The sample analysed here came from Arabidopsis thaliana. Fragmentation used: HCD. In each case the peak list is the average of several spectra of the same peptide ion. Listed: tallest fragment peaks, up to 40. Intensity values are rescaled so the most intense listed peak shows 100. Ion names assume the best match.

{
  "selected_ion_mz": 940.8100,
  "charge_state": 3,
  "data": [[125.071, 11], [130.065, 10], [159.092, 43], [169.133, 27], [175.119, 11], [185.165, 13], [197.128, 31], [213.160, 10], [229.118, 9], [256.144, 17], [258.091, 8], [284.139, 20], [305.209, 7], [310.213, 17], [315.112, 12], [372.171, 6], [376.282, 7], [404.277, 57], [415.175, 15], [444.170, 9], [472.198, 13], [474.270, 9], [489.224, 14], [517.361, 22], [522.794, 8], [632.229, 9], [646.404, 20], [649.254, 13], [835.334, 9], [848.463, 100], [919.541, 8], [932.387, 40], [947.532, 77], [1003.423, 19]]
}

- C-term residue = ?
  Residue: arginine (R).

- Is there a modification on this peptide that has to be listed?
  Yes, it is modified: an iTRAQ 8-plex tag on the N-terminus, carbamidomethylation on C17 and carbamidomethylation on C20.

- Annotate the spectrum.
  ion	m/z
y1	175.119
y4	489.224
y5	649.254
y6	835.334
y7	932.387
y8	1003.423
b1	404.277
b2	517.361
b3	646.404
b5	848.463
b6	947.532
y3-NH3	415.175
y4-NH3	472.198
y5-NH3	632.229
a1	376.282
a6	919.541
VP-CO internal	169.133
VL-CO internal	185.165
VP internal	197.128
VL internal	213.160
VE internal	229.118
PW-CO internal	256.144
PC[+57.0215] internal	258.091
PW internal	284.139
PVL internal	310.213
C[+57.0215]GP internal	315.112
PWC[+57.0215] internal	444.170
imm. W	159.092
tag ion	305.209

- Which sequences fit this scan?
  [+304.2054]-VLESDVPVLVEFWAPWC[+57.0215]GPC[+57.0215]R
Confidence: very high